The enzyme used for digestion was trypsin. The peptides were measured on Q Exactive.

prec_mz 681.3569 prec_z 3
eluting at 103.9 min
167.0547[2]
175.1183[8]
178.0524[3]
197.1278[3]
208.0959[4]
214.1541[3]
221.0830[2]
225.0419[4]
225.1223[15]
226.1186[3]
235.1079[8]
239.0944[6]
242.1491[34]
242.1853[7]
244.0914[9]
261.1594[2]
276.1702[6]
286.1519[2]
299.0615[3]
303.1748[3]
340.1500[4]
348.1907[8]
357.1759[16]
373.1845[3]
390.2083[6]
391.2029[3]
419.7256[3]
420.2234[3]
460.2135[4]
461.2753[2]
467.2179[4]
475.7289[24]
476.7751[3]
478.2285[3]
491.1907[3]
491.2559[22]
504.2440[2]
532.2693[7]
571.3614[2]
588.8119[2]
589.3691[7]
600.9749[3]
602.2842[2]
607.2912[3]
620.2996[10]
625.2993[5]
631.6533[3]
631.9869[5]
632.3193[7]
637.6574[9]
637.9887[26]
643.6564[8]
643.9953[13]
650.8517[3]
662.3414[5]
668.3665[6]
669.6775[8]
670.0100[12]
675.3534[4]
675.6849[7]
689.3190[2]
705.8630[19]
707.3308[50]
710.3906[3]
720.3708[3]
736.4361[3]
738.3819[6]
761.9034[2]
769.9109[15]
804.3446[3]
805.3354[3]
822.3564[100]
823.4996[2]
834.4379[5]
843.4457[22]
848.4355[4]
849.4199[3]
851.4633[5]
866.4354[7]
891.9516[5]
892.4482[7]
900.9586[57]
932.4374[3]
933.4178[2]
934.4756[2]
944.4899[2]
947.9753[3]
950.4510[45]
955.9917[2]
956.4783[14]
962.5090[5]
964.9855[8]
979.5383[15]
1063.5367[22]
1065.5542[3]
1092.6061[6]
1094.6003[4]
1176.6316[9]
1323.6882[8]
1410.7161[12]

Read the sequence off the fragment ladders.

The precursor ion (m/z 681.3569, charge 3+) has a neutral mass of 2041.049 Da.

y series (read from the C-terminus; start 19.018, water plus a proton):
y1 175.1183: +156.1005 = R
y2 303.1748: +128.0565 = Q
y3 390.2083: +87.0335 = S
y4 491.2559: +101.0476 = T
y5 620.2996: +129.0437 = E
y6 707.3308: +87.0312 = S
y7 822.3564: +115.0256 = D
y8 950.4510: +128.0946 = K
y9 1063.5367: +113.0857 = L/I
y11 1323.6882: +260.1515 = a mass that would fit F + L/I
y12 1410.7161: +87.0279 = S
Last y ion to whole peptide (MH+): 631.34 = a gap, not read here

b series (read from the N-terminus; start 1.007, a proton):
b2 242.1491: +241.1418 = a mass that would fit L/I + Q
b3 357.1759: +115.0268 = D
b4 504.2440: +147.0681 = F
b(n) 866.4354: +362.1914 = a gap, not read here
b(n) 1092.6061: +226.1707 = perhaps L/I + L/I

Joining the ladders at b 504.2440 and y 1410.7161: 128.10 = K
Joining the ladders at b 866.4354 and y 1323.6882: 147.06 = F
Joining the ladders at b 866.4354 and y 1063.5367: 113.09 = L/I

From these steps alone: [gap 241.1418]DFKSFLLKDSETSQR. Read L as L or I.

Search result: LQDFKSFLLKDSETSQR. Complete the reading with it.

LQ weighs 241.143, for the gap of 241.1418.
The peptide's calculated mass is 2041.048 Da.

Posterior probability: 0.99
Peak annotations:
175.1183 → y1
214.1541 → a2
225.1223 → b2-NH3
235.1079 → SF internal
242.1491 → b2
242.1853 → LK internal
244.0914 → QD internal
261.1594 → FL internal
276.1702 → FK internal
286.1519 → y2-NH3
303.1748 → y2
340.1500 → b3-NH3
348.1907 → SFL internal
357.1759 → b3
373.1845 → y3-NH3
390.2083 → y3
461.2753 → SFLL internal
467.2179 → y8-NH3²⁺
475.7289 → y8²⁺
478.2285 → DFKS internal
491.2559 → y4
504.2440 → b4
532.2693 → y9²⁺
588.8119 → y10²⁺
600.9749 → y15³⁺
602.2842 → y5-H2O
620.2996 → y5
643.6564 → y16³⁺
643.9953 → y16³⁺ 13C
662.3414 → y11²⁺
668.3665 → b11²⁺
675.3534 → precursor-H2O³⁺
675.6849 → precursor-NH3³⁺
689.3190 → y6-H2O
705.8630 → y12²⁺
707.3308 → y6
769.9109 → y13²⁺
804.3446 → y7-H2O
805.3354 → y7-NH3
822.3564 → y7
834.4379 → y14-H2O²⁺
843.4457 → y14²⁺
848.4355 → b7-H2O
849.4199 → b7-NH3
866.4354 → b7
891.9516 → y15-H2O²⁺
892.4482 → y15-NH3²⁺
900.9586 → y15²⁺
932.4374 → y8-H2O
933.4178 → y8-NH3
934.4756 → b16²⁺
950.4510 → y8
956.4783 → y16-NH3²⁺
964.9855 → y16²⁺
1063.5367 → y9
1092.6061 → b9
1323.6882 → y11
1410.7161 → y12